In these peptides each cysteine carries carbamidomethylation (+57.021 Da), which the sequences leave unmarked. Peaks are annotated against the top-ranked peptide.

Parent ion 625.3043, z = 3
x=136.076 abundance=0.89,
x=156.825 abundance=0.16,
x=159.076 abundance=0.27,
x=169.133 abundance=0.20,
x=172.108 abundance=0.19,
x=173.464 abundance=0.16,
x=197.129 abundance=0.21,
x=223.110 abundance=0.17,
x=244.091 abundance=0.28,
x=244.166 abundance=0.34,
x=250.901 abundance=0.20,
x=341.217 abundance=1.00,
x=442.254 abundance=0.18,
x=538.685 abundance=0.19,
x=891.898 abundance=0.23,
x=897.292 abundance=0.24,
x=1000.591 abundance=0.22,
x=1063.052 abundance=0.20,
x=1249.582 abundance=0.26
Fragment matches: 244.166 y2 +PK, 341.217 y3 +P, 244.091 b3 +DAG, 159.076 a2, 169.133 PV-CO internal, 197.129 PV internal, 136.076 Imm-Y
Assignment: DAGAPVYLYEYQYPPK (prob. 60%)
Measured neutral mass: 1872.891 Da

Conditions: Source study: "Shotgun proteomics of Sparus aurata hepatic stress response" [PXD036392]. Taxonomy: Sparus aurata. Sample conditions: material: liver; trial: overcrowding; time: 54 days. The proteins underwent trypsin digestion. The measurements were made on Q Exactive.